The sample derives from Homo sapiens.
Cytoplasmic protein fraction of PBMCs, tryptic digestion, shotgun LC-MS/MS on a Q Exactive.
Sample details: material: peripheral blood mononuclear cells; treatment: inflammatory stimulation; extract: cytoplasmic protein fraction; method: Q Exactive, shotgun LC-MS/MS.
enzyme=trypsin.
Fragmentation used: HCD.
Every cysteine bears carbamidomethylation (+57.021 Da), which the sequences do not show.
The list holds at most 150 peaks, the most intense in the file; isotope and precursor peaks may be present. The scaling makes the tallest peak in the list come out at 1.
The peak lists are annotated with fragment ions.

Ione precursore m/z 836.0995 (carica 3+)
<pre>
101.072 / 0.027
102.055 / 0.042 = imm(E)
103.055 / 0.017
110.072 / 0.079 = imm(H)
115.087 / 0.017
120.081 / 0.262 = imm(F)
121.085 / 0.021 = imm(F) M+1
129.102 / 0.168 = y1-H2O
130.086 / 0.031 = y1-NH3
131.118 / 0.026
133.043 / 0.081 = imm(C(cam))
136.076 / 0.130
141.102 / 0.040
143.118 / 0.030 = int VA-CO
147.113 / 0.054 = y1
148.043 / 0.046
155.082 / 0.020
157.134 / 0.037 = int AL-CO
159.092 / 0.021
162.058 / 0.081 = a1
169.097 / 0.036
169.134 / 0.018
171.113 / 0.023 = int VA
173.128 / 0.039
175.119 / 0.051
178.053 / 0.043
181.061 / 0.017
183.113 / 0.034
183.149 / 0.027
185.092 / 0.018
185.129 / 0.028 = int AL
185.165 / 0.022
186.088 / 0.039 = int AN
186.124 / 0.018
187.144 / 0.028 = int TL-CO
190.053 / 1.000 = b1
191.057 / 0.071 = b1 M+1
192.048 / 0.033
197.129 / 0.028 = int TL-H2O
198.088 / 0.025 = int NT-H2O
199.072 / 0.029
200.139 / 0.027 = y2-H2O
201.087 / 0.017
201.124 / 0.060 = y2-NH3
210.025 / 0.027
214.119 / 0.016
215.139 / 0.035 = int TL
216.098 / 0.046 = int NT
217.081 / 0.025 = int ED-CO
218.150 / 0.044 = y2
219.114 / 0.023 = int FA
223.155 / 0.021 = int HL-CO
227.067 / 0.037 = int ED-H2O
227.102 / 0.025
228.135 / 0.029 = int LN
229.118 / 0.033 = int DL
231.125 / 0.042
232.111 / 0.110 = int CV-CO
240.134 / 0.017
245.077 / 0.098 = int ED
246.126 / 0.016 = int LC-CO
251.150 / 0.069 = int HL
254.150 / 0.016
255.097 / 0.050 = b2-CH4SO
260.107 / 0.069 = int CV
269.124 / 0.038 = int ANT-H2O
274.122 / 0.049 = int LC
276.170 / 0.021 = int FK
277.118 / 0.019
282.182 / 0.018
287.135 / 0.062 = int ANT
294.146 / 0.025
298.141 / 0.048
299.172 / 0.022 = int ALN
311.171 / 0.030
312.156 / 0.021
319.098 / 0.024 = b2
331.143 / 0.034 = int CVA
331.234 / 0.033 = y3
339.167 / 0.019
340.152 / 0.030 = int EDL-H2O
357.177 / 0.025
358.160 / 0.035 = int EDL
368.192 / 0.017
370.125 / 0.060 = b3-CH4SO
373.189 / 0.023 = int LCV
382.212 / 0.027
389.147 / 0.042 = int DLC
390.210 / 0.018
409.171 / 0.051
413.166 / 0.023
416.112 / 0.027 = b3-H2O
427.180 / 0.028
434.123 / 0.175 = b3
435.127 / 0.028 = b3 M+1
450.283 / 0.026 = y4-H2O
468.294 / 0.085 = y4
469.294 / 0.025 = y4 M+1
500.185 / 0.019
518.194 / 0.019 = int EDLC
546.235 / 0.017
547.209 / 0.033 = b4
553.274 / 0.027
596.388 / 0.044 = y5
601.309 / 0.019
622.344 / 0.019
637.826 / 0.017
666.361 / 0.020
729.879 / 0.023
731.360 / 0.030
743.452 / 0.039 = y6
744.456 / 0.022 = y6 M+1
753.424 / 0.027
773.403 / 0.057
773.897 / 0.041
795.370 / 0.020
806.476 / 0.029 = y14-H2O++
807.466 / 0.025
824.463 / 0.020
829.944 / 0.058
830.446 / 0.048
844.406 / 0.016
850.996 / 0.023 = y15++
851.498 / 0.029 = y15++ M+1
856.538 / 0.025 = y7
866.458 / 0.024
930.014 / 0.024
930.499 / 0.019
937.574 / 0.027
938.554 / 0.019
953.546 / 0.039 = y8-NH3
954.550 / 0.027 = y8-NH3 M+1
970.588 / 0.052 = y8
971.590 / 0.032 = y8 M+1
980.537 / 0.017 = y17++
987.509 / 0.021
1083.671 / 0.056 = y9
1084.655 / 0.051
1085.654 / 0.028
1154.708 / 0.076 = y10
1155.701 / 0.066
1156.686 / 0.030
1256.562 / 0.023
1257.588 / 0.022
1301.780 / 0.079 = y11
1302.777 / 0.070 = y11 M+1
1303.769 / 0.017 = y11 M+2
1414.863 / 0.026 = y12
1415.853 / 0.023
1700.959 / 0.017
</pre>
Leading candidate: (+42.01)-M(+15.99)EDLCVANTLFALNLFKHLAK
Estimated probability: 0.99
Could also be: nothing close
Chemical formula: C113H180N28O32S2; Bonds covered: 17 of 20; From protein: Plasminogen activator inhibitor 2 (SERPINB2, P05120); Position in protein: 1-21; Organism: Homo sapiens; Neutral mass: 2505.277 Da